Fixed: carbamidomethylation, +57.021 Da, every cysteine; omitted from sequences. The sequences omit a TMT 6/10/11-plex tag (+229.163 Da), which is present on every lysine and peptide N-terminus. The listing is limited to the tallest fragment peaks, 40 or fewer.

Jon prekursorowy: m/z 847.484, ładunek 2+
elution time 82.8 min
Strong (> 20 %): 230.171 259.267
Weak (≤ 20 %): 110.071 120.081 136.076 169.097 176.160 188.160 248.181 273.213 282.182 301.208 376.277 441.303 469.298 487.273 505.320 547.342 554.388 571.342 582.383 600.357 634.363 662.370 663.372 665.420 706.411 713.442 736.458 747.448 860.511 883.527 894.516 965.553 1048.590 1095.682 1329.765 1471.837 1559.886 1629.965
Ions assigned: 120.081 [immonium F] | 230.171 [tag ion] | 273.213 [a1] | 282.182 [internal PAL] | 301.208 [b1] | 376.277 [y1] | 441.303 [a3] | 469.298 [b3] | 505.320 [y2] | 554.388 [a4] | 582.383 [b4] | 634.363 [y3] | 665.420 [b5-CH4SO] | 736.458 [b6-CH4SO] | 747.448 [y4] | 883.527 [b7-CH4SO] | 894.516 [y5] | 965.553 [y6] | 1048.590 [y7-CH4SO] | 1329.765 [y10-CH4SO]
Likeliest peptide: APALM(+15.99)AFLEEK (very high)
Modifications: oxidation on M5
Monoisotopic mass: 1692.9526 Da
Intensity explained: 48%
Source protein: Uncharacterized protein YjjA (yjjA, O34394)
Residues: 149-159
Species: Bacillus subtilis
Measured neutral mass: 1692.953 Da

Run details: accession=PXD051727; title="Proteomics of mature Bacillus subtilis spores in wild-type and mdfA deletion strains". Organism(s): Bacillus subtilis PY79. Sample conditions: strain: PY79; material: mature spores; extract: high pH reversed-phase peptide fraction; fraction: 5. Peptides were produced with trypsin as the protease. Data acquired on Orbitrap Fusion.